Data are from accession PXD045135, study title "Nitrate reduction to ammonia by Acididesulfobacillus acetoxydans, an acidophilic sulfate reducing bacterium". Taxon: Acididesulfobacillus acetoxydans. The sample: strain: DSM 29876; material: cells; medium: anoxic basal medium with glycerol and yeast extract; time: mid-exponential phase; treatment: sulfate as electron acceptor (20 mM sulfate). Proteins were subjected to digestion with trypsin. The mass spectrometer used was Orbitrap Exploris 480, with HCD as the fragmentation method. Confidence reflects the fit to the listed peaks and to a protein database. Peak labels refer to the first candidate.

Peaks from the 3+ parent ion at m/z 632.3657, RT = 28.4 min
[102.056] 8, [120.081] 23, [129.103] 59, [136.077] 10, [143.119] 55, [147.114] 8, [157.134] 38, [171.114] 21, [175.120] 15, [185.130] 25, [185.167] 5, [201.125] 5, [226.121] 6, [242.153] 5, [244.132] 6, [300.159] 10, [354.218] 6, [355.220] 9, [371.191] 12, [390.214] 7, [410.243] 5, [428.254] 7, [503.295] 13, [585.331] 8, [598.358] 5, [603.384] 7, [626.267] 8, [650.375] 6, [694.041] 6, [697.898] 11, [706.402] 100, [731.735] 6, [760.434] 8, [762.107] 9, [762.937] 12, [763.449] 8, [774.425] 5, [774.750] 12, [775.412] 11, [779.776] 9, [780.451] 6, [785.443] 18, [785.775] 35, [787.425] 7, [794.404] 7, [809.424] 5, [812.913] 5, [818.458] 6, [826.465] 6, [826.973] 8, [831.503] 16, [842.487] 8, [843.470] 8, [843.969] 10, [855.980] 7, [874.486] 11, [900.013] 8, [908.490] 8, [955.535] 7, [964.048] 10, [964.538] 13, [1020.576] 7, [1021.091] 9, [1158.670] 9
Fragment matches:
imm(E) 102.056
y1-H2O 129.103
y1 147.114
a2 157.134
b2 185.130
int(LAD) 300.159
b4 371.191
y6 603.384
y14-NH3^2 697.898
y14^2 706.402
y15^2 762.937
y8 831.503
y17^2 855.980
y11 1158.670
Candidate: ALADLPGVNNVEVSLAGKK
Probability: 0.90
Modifications: none | Intensity explained: 39% | Bonds covered: 7 of 18
Probably co-isolated: AVADKIQLEEKIQALNKEISQR, 4+, precursor 631.86. Ions: b2 171.114, y1 175.120, b3 242.153, y3 390.214, y4 503.295, b6 598.358, y6 760.434